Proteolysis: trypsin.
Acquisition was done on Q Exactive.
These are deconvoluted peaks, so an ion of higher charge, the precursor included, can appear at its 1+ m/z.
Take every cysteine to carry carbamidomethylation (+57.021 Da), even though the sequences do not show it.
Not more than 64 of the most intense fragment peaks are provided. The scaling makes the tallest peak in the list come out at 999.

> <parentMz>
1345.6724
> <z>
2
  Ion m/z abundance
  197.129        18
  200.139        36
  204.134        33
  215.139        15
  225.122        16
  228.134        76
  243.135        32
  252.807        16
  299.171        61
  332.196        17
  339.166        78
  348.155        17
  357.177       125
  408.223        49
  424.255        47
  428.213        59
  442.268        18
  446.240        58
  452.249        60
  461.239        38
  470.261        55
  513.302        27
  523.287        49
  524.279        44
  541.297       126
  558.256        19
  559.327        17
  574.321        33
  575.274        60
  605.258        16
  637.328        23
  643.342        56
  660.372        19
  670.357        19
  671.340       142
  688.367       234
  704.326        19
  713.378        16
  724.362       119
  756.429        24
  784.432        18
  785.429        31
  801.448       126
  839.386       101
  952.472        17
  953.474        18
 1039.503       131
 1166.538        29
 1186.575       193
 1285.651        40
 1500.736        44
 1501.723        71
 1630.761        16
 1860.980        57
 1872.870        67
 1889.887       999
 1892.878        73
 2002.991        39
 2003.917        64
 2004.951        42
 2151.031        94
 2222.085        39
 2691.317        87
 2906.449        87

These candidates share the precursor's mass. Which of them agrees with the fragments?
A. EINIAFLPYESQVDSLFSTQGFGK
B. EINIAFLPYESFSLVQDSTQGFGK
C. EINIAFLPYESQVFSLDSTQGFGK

Chosen: C (EINIAFLPYESQVFSLDSTQGFGK). b and y ion matches: 15 for A, 14 for B and 18 for C.

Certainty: 0.99
Annotation: 1889.89 y_17, 688.37 b_6, 1186.58 y_11, 671.34 b_6-NH3, 1039.50 y_10, 801.45 b_7, 541.30 b_5, 357.18 b_3, 724.36 y_7, 839.39 y_8, 339.17 b_3-H2O, 228.13 int(IN), 1872.87 y_17-NH3, 299.17 int(NIA), 452.25 b_4-H2O, 446.24 int(NIAF), 470.26 b_4, 523.29 b_5-H2O, 408.22 y_4, 1500.74 y_14, 1285.65 y_12, 2002.99 y_18, 200.14 int(IN-CO), 204.13 y_2, 243.14 b_2, 513.30 a_5, 637.33 y_6, 704.33 int(PYESQV), 660.37 a_6, 670.36 b_6-H2O, 442.27 a_4, 953.47 y_9 13C, 784.43 b_7-NH3, 332.20 int(IAF), 952.47 y_9, 605.26 int(PYESQ), 225.12 b_2-H2O, 215.14 a_2